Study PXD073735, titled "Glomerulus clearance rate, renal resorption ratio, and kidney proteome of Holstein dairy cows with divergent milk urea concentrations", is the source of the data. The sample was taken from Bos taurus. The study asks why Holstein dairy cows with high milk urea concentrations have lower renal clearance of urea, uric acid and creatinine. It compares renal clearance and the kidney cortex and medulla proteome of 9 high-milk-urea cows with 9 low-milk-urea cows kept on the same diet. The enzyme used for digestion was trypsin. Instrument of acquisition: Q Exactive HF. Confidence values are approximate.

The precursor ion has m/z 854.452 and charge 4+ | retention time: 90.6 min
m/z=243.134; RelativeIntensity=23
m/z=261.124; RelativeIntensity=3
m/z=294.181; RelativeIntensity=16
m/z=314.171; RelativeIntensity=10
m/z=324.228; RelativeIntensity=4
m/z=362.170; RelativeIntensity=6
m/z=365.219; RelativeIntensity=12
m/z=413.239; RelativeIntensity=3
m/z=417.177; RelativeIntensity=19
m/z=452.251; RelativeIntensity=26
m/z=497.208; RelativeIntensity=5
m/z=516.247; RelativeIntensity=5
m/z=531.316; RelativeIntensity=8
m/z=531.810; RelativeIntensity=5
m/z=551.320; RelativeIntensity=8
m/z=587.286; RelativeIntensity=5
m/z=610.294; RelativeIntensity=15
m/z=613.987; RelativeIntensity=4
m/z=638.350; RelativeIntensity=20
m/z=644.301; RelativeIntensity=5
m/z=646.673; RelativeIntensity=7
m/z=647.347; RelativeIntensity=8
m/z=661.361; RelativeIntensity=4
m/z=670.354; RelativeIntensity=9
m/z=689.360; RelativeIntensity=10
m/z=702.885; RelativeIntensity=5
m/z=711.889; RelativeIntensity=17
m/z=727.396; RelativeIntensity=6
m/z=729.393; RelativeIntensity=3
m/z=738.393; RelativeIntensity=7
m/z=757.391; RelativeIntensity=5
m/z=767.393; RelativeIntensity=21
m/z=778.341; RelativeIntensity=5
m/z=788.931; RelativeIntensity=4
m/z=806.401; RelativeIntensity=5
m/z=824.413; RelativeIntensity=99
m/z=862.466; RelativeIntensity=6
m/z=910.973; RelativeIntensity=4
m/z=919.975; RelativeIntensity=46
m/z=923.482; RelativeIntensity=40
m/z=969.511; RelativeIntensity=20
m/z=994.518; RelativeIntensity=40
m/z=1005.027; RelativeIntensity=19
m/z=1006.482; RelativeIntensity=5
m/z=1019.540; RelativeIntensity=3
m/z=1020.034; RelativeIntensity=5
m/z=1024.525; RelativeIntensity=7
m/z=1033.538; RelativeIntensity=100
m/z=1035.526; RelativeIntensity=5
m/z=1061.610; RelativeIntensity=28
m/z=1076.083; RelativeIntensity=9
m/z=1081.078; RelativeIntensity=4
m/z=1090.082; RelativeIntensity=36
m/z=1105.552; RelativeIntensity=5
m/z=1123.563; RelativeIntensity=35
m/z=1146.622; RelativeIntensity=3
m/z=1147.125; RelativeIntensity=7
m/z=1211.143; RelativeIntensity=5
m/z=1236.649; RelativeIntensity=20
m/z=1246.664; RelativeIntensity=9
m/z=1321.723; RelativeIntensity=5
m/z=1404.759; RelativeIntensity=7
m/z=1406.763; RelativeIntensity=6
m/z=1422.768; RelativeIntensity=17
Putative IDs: {"SGTHNIKPLLPYTPGFDVAGIIEAVGESVSAFK": "confident"}
Modifications: none; Chemical formula: C157H244N38O47; Theoretical neutral mass: 3413.7871 Da; Explained intensity: 92%; Bonds covered: 23 of 32; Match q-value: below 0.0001; Organism: Bos taurus; Neutral mass: 3413.779 Da; Stretches of unproven order: S1-N5, P8-L10, P11-Y12, P14-G15, F32-K33
Assignments: y2 = 294.181, y3 = 365.219, y4 = 452.251, y5 = 551.320, y6 = 638.350, y7 = 767.393, y8 = 824.413, y9 = 923.482, y10 = 994.518, y11 = 1123.563, y12 = 1236.649, y14 = 1406.763, b5 = 497.208, b6 = 610.294, b7 = 738.393, b10 = 1061.610, b12 = 1321.723, b12 2+ = 661.361, b13 = 1422.768, b13 2+ = 711.889, b15 2+ = 788.931, b16 2+ = 862.466, b17 2+ = 919.975, b18 2+ = 969.511, b18 3+ = 646.673, b19 2+ = 1005.027, b19 3+ = 670.354, b20 2+ = 1033.538, b20 3+ = 689.360, b21 2+ = 1090.082, b22 2+ = 1146.622, b23 2+ = 1211.143, b24 2+ = 1246.664, y8-H2O = 806.401, y11-H2O = 1105.552, b13-H2O = 1404.759, b13-H2O 2+ = 702.885, b17-H2O 2+ = 910.973, b20-H2O 2+ = 1024.525, b21-H2O 2+ = 1081.078, IE internal = 243.134, PY internal = 261.124, IEA internal = 314.171, PLL internal = 324.228, PYT internal = 362.170, GIIE internal = 413.239, PGFD internal = 417.177, PYTPG internal = 516.247, PGFDVA internal = 587.286, b22 2+ isotope = 1147.125